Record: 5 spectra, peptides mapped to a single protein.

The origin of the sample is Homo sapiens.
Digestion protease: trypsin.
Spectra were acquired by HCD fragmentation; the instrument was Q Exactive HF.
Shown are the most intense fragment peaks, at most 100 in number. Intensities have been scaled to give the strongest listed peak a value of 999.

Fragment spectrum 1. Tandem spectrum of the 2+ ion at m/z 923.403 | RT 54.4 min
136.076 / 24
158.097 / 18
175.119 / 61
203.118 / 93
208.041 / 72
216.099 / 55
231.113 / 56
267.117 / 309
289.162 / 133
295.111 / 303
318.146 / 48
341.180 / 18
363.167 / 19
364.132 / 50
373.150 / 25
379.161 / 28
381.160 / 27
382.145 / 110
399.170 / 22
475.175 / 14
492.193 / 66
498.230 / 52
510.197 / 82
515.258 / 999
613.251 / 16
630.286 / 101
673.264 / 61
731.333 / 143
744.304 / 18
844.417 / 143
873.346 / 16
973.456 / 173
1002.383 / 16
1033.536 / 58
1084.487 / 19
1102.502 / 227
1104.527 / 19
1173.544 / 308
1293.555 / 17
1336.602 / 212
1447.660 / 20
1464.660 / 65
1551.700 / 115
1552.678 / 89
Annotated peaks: 175.119 = y1; 289.162 = y2; 515.258 = y4; 630.286 = y5; 731.333 = y6; 844.417 = y7; 973.456 = y8; 1102.502 = y9; 1173.544 = y10; 1336.602 = y11; 1464.660 = y12; 1551.700 = y13; 295.111 = b2; 382.145 = b3; 510.197 = b4; 673.264 = b5; 744.304 = b6; 873.346 = b7; 1002.383 = b8; 498.230 = y4-17; 1084.487 = y9-18; 231.113 = b2-64; 318.146 = b3-64; 364.132 = b3-18; 492.193 = b4-18; 267.117 = a2; 216.099 = SQ internal; 363.167 = FSQ internal; 379.161 = SQY internal; 136.076 = immonium Y
Best candidate: M[Oxidation]FSQYAEELTDPENR (99%)

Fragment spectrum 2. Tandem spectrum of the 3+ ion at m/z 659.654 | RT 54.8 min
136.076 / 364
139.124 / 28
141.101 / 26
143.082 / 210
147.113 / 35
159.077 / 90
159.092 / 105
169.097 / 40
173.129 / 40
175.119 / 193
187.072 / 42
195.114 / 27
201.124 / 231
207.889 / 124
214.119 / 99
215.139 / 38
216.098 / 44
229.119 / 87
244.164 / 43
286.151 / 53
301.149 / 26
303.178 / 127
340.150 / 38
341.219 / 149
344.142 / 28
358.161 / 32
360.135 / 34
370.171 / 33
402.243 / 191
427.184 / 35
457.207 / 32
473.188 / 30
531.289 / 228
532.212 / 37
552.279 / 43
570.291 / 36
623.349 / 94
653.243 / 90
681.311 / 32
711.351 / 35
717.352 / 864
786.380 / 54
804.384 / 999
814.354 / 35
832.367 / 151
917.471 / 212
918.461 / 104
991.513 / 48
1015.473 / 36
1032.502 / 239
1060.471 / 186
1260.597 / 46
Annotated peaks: 175.119 = y1; 303.178 = y2; 402.243 = y3; 531.289 = y4; 804.384 = y7; 917.471 = y8; 1032.502 = y9; 143.082 = b2; 214.119 = b3; 301.149 = b4; 832.367 = b9; 1060.471 = b11; 1260.597 = b13; 286.151 = y2-17; 786.380 = y7-18; 1015.473 = y9-17; 370.171 = b5-18; 457.207 = b6-18; 570.291 = b7-18; 814.354 = b9-18; 159.077 = AS internal; 173.129 = SL-28 internal; 187.072 = GE internal; 201.124 = SL internal; 229.119 = DL internal; 340.150 = LED-18 internal; 358.161 = LED internal; 473.188 = EDLD internal
Best candidate: AAASSSLEDLDLSGEEVQR (99%)

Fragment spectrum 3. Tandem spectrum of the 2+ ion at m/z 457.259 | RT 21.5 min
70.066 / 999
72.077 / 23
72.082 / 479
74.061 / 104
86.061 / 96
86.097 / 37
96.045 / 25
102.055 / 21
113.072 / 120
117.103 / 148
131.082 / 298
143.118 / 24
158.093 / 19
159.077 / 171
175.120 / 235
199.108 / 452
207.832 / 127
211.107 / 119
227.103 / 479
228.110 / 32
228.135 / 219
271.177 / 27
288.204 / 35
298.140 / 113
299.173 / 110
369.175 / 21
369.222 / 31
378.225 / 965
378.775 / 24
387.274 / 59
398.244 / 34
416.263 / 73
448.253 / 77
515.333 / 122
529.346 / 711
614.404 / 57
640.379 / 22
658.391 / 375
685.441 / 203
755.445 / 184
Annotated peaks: 175.120 = y1; 288.204 = y2; 387.274 = y3; 529.346 = y5; 658.391 = y6; 755.445 = y7; 378.225 = y7^2; 159.077 = b2; 158.093 = y1-17; 271.177 = y2-17; 640.379 = y6-18; 369.222 = y7-18^2; 131.082 = a2; 228.135 = a3; 448.253 = p-18^2; 199.108 = TP internal; 227.103 = PE internal; 298.140 = PEA internal; 369.175 = PEAA internal; 70.066 = immonium P; 72.082 = immonium V; 74.061 = immonium T; 86.097 = immonium L/I; 102.055 = immonium E
Best candidate: GTPEAAVLR (99%)
Probably co-isolated: VQAVVAVAR, 2+, precursor 456.79. Ions: 299.173 = b3; 398.244 = b4; 416.263 = y4; 515.333 = y5; 614.404 = y6; 685.441 = y7

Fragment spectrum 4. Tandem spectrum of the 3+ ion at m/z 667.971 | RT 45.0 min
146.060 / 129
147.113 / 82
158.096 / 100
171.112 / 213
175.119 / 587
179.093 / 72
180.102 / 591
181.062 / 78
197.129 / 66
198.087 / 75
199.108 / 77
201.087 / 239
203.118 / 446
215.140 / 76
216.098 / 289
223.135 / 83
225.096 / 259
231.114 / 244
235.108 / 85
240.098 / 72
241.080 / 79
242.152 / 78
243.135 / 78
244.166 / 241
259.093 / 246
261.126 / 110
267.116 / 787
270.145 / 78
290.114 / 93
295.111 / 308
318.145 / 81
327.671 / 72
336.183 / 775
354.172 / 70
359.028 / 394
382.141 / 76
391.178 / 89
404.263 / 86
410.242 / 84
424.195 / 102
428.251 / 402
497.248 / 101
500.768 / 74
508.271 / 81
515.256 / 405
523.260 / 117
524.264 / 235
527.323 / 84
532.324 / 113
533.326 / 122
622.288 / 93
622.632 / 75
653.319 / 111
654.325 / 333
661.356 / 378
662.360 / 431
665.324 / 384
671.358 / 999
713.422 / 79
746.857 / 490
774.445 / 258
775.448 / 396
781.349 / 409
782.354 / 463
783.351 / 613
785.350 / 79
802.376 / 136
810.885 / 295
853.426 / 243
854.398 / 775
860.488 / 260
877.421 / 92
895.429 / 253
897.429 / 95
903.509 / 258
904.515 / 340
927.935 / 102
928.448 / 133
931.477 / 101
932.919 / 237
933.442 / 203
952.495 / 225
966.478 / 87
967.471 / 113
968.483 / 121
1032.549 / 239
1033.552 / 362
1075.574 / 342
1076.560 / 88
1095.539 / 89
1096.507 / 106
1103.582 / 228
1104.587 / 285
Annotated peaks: 175.119 = y1; 223.135 = y3^2; 671.358 = y5; 336.183 = y5^2; 500.768 = y8^2; 665.324 = y11^2; 746.857 = y12^2; 810.885 = y13^2; 854.398 = y14^2; 927.935 = y15^2; 295.111 = b2; 382.141 = b3; 327.671 = y5-17^2; 802.376 = y13-17^2; 231.114 = b2-64; 318.145 = b3-64; 267.116 = a2; 497.248 = PENR internal
Best candidate: M[Oxidation]FSQYAEELTDPENRR (99%)

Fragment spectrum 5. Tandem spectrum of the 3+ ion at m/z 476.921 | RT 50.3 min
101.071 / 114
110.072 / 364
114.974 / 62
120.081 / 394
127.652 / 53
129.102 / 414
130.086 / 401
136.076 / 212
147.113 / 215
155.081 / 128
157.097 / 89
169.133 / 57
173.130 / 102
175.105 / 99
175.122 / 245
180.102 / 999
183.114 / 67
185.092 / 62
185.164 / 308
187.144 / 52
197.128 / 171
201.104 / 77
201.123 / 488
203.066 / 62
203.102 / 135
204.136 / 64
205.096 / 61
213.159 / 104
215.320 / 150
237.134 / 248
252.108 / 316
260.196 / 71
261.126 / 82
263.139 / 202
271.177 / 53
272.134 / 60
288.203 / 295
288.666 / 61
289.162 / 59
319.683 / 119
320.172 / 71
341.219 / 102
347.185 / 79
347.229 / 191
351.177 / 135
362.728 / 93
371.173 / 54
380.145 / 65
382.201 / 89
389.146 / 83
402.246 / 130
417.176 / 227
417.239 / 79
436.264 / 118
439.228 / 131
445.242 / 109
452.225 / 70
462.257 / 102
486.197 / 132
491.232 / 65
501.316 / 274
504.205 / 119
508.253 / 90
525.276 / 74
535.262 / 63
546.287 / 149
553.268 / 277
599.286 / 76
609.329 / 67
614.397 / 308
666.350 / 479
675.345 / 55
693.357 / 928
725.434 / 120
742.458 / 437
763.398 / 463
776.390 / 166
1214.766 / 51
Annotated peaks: 147.113 = y1; 260.196 = y2; 347.229 = y3; 462.257 = y4; 609.329 = y5; 203.102 = b2; 439.228 = b4; 553.268 = b5; 666.350 = b6; 763.398 = b7; 382.201 = b7^2; 129.102 = y1-18; 130.086 = y1-17; 185.092 = b2-18; 535.262 = b5-18; 175.105 = a2; 525.276 = a5; 351.177 = VHN internal; 417.176 = PGFD internal; 452.225 = TVHN internal; 504.205 = PGFDS internal; 110.072 = immonium H; 120.081 = immonium F
Best candidate: TTVHNIPGFDSIK (99%)
Probably co-isolated: VIQIVINR, 2+, precursor 477.81. Ions: 213.159 = b2; 289.162 = y2; 341.219 = b3; 402.246 = y3; 501.316 = y4; 614.397 = y5; 742.458 = y6

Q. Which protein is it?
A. Protein kintoun (DNAAF2, Q9NVR5).

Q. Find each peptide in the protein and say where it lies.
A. AAASSSLEDLDLSGEEVQR (4-22), MFSQYAEELTDPENR (35-49), MFSQYAEELTDPENRR (35-50), GTPEAAVLR (194-202), TTVHNIPGFDSIK (793-805).

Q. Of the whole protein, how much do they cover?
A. 7% coverage, from 57 of 837 residues.